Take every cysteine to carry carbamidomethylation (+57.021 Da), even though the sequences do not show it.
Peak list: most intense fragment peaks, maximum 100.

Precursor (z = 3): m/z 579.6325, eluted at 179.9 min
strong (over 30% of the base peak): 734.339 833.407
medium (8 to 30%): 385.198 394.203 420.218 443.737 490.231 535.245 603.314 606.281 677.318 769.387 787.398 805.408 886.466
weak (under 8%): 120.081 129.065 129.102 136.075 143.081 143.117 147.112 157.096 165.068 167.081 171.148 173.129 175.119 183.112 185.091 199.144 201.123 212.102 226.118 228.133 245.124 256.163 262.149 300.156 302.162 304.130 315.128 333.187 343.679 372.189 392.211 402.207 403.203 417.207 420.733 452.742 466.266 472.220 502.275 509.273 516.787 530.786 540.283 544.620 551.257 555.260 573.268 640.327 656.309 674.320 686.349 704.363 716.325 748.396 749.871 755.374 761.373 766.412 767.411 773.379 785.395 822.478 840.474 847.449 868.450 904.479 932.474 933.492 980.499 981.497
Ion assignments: 175.12 [y1+], 262.15 [y2+], 333.19 [y3+], 420.22 [y4+], 535.25 [y5+], 606.28 [y6+], 677.32 [y7+], 734.34 [y8+], 833.41 [y9+], 417.21 [y9++], 932.47 [y10+], 304.13 [b2+], 490.23 [b4+], 603.31 [b5+], 302.16 [b5++], 704.36 [b6+], 805.41 [b7+], 904.48 [b8+], 452.74 [b8++], 502.28 [b9++], 530.79 [b10++], 245.12 [y2-NH3+], 402.21 [y4-H2O+], 716.33 [y8-H2O+], 472.22 [b4-H2O+], 686.35 [b6-H2O+], 343.68 [b6-H2O++], 787.40 [b7-H2O+], 394.20 [b7-H2O++], 840.47 [b8-CH4SO+], 886.47 [b8-H2O+], 443.74 [b8-H2O++], 773.38 [b16-NH3++], 129.07 [internal GA], 129.10 [internal VG-CO], 143.08 [internal AA], 157.10 [internal VG], 171.15 [internal VV-CO], 173.13 [internal TV-CO], 183.11 [internal TV-H2O], 199.14 [internal VV], 201.12 [internal TV], 228.13 [internal VGA], 256.16 [internal VVG], 315.13 [internal GAAD]
Call: M(ox)K(fo)SVITTVVGAADSASR
Estimated probability: 0.55
Other possibilities: (fo)-M(ox)KSVITTVVGAADSASR (confidence 0.20); M(ox)KS(fo)VITTVVGAADSASR (confidence 0.10)
Same sequence; the site is what is uncertain.
Neutral mass: 1735.876 Da

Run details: Conditions of this sample: organism: Synechococcus; treatment: cyanophage infection. Proteolysis was carried out with trypsin. Spectra were acquired by HCD fragmentation; the instrument was Q Exactive.